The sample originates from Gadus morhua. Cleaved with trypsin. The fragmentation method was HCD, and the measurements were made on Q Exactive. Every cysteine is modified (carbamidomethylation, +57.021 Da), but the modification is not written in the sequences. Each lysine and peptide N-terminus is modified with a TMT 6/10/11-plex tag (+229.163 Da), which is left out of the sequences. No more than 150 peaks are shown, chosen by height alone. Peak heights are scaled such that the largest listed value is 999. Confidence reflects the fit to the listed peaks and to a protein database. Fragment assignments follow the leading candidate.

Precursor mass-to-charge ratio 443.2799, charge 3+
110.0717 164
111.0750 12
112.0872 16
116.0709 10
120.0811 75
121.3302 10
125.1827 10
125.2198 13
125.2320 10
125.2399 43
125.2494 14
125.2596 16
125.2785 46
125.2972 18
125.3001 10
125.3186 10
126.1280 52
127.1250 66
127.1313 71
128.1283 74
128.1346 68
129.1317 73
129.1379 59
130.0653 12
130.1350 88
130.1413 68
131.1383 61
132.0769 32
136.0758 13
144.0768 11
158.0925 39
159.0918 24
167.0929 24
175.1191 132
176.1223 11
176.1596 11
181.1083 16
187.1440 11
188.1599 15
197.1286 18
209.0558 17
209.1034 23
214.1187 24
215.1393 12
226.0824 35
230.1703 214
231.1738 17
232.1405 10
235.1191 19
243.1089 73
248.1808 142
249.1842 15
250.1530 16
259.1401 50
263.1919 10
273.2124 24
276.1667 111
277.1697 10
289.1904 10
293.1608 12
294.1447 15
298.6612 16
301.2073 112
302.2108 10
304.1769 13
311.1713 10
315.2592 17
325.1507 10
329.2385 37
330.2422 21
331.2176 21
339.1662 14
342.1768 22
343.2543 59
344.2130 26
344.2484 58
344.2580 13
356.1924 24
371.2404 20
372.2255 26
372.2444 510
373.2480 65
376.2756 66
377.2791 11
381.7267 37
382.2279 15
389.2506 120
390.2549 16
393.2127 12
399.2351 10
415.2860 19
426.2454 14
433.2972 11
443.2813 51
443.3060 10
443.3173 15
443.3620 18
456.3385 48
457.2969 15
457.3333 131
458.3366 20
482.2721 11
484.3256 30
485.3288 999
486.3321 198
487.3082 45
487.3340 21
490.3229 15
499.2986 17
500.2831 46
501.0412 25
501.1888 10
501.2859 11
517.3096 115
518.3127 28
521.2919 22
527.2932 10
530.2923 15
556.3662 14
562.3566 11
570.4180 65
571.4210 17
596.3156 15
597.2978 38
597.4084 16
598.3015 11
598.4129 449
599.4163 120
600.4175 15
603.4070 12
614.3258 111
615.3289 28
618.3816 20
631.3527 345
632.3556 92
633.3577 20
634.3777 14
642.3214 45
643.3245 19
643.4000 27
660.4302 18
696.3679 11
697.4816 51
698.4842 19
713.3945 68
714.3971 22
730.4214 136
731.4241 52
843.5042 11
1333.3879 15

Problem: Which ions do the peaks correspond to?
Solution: 175.1191 = y1 +R, 276.1667 = y2 +T, 389.2506 = y3 +L, 517.3096 = y4 +Q, 631.3527 = y5 +N, 730.4214 = y6 +V, 843.5042 = y7 +I, 301.2073 = b1 +A, 372.2444 = b2 +A, 485.3288 = b3 +L, 598.4129 = b4 +I, 697.4816 = b5 +V, 158.0925 = y1-NH3, 259.1401 = y2-NH3, 371.2404 = y3-H2O, 372.2255 = y3-NH3, 499.2986 = y4-H2O, 500.2831 = y4-NH3, 250.1530 = y4-H2O++, 614.3258 = y5-NH3, 713.3945 = y6-NH3, 273.2124 = a1, 344.2484 = a2, 457.3333 = a3, 570.4180 = a4, 443.2813 = precursor+++, 187.1440 = int(LT-CO), 197.1286 = int(LT-H2O), 214.1187 = int(VN), 215.1393 = int(LT), 243.1089 = int(NQ), 342.1768 = int(VNQ), 356.1924 = int(NQL), 112.0872 = Imm-R-NH3, 230.1703 = whole tag, 126.1280 = tag reporter, 127.1250 = tag reporter, 127.1313 = tag reporter, 128.1283 = tag reporter, 128.1346 = tag reporter, 129.1317 = tag reporter, 129.1379 = tag reporter, 130.1350 = tag reporter, 130.1413 = tag reporter, 131.1383 = tag reporter, 176.1223 = y1 isotope, 231.1738 = whole tag isotope, 277.1697 = y2 isotope, 302.2108 = b1 isotope, 373.2480 = b2 isotope, 390.2549 = y3 isotope, 458.3366 = a3 isotope, 486.3321 = b3 isotope, 487.3340 = b3 2nd isotope, 501.2859 = y4-NH3 isotope, 518.3127 = y4 isotope, 571.4210 = a4 isotope, 599.4163 = b4 isotope, 600.4175 = b4 2nd isotope, 615.3289 = y5-NH3 isotope, 632.3556 = y5 isotope, 633.3577 = y5 2nd isotope, 698.4842 = b5 isotope, 714.3971 = y6-NH3 isotope, 731.4241 = y6 isotope

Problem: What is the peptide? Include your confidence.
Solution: {"AALIVNQLTR": "confident, 99%"}

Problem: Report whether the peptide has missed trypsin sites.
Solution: It has none.